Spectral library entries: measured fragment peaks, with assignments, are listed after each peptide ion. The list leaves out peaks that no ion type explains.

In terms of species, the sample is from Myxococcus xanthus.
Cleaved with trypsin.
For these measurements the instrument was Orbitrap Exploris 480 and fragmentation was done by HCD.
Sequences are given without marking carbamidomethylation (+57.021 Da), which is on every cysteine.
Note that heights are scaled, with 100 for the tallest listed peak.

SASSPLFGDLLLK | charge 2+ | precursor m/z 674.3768
260.20 12 y(2)
261.16 5 internal LF
315.13 33 b(4)-H2O
399.22 5 internal GDLL
486.36 11 y(4)
508.31 59 y(9)²⁺
530.26 10 internal PLFGD
542.82 5 y(10)-H2O²⁺
551.83 6 y(10)²⁺
552.33 6 y(10)²⁺ M+1
643.35 10 internal PLFGDL
658.42 34 y(6)
805.49 63 y(7)
918.57 24 y(8)
1015.62 100 y(9)
1084.65 6 y(10)-H2O
1102.65 13 y(10)
1189.69 20 y(11)
Probability: 0.99